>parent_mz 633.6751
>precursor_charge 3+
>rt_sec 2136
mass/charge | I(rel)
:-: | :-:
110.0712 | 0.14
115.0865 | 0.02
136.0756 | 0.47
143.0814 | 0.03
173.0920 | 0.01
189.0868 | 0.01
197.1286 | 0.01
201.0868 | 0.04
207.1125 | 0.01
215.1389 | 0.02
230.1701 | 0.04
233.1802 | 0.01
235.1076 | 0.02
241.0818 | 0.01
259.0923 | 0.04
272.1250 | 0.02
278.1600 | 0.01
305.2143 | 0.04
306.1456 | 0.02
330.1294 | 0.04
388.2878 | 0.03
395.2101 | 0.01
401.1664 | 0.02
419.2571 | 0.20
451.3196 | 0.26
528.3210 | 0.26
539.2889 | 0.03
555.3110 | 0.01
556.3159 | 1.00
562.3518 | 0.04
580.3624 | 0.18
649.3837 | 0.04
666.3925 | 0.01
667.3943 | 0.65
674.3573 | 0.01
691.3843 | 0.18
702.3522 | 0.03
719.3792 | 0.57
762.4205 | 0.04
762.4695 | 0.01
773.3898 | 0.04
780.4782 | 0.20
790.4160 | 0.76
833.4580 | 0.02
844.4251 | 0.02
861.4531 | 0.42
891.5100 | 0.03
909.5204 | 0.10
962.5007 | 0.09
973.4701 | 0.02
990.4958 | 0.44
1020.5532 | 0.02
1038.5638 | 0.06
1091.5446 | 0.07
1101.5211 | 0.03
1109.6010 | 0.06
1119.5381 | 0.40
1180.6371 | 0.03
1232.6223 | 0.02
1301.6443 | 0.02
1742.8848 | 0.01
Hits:
  [TMTpro]-NHYAAEEISEK[TMTpro] (0.99)
Elemental formula: C71[13C]14H133N17[15N]4O27; Calculated monoisotopic mass: 1898.0031 Da; Precursor mass error: +0.2 ppm; Cleavages seen: 10 of 10; From protein: Spectrin beta chain, non-erythrocytic 2 (Sptbn2, Q9QWN8); Precursor neutral mass: 1898.003 Da; Order not fixed by the main ion series: none
Labelled peaks: {"451.3196": "y1", "580.3624": "y2", "667.3943": "y3", "780.4782": "y4", "909.5204": "y5", "1038.5638": "y6", "1109.6010": "y7", "1180.6371": "y8", "419.2571": "b1", "556.3159": "b2", "719.3792": "b3", "790.4160": "b4", "861.4531": "b5", "990.4958": "b6", "1119.5381": "b7", "1232.6223": "b8", "562.3518": "y2-H2O", "649.3837": "y3-H2O", "762.4695": "y4-H2O", "891.5100": "y5-H2O", "1020.5532": "y6-H2O", "539.2889": "b2-NH3", "702.3522": "b3-NH3", "773.3898": "b4-NH3", "844.4251": "b5-NH3", "973.4701": "b6-NH3", "1101.5211": "b7-H2O", "1301.6443": "b9-H2O", "528.3210": "a2", "691.3843": "a3", "762.4205": "a4", "833.4580": "a5", "962.5007": "a6", "1091.5446": "a7", "115.0865": "AA-CO internal", "143.0814": "AA internal", "173.0920": "AE-CO internal", "201.0868": "AE internal", "207.1125": "YA-CO internal", "235.1076": "YA internal", "241.0818": "EE-H2O internal", "259.0923": "EE internal", "272.1250": "AAE internal", "306.1456": "YAA internal", "330.1294": "AEE internal", "401.1664": "AAEE internal", "110.0712": "H immonium", "136.0756": "Y immonium", "305.2143": "cleaved tag"}

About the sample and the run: Species: Rattus norvegicus. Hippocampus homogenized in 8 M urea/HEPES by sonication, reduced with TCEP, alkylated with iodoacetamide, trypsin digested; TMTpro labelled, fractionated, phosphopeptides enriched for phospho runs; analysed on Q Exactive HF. Proteins were cut into peptides with trypsin. Measured on Q Exactive HF.